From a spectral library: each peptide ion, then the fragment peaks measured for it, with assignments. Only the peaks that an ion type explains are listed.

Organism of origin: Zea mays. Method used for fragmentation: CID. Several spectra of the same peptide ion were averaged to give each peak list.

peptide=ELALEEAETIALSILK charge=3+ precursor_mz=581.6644
(231.10,4)(ET internal) (243.13,4)(b2)
(296.15,5)(b3-H2O) (314.17,8)(b3)
(372.17,7)(LEE internal) (373.28,6)(y3)
(409.24,5)(b4-H2O) (427.25,6)(b4)
(459.17,5)(EEAE internal) (460.31,22)(y4)
(538.28,9)(b5-H2O) (556.29,9)(b5)
(573.39,31)(y5) (644.42,100)(y6)
(667.32,9)(b6-H2O) (685.33,14)(b6)
(738.36,6)(b7-H2O) (756.37,18)(b7)
(757.51,34)(y7) (858.55,27)(y8)
(885.40,8)(b8) (968.44,5)(b9-H2O)
(986.46,6)(b9) (987.59,11)(y9)
(1058.63,7)(y10) (1169.67,4)(y11-H2O)
Confidence in the match: near certain

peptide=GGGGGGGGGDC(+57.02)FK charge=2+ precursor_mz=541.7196
(201.09,5)(a4) (229.09,8)(b4)
(258.11,4)(a5) (286.11,11)(b5)
(294.18,8)(y2) (325.12,9)(b6-H2O)
(342.14,5)(y6^2+) (343.13,9)(b6)
(370.65,8)(y7^2+) (382.14,11)(b7-H2O)
(399.16,8)(y8^2+) (400.15,5)(b7)
(418.66,4)(y9-H2O^2+) (427.67,11)(y9^2+)
(439.16,5)(b8-H2O) (447.17,6)(y10-H2O^2+)
(454.20,19)(y3) (456.18,11)(y10^2+)
(475.68,11)(y11-H2O^2+) (484.69,13)(y11^2+)
(496.18,3)(b9-H2O) (504.19,6)(y12-H2O^2+)
(513.20,7)(y12^2+) (514.20,3)(b9)
(532.71,32)(precursor-H2O^2+) (569.23,15)(y4)
(611.21,4)(b10-H2O) (626.25,38)(y5)
(629.22,4)(b10) (683.27,73)(y6)
(722.28,3)(y7-H2O) (740.29,97)(y7)
(771.24,4)(b11-H2O) (779.30,3)(y8-H2O)
(797.31,100)(y8) (836.32,3)(y9-H2O)
(854.33,89)(y9) (911.35,41)(y10)
(968.38,17)(y11)
Confidence in the match: near certain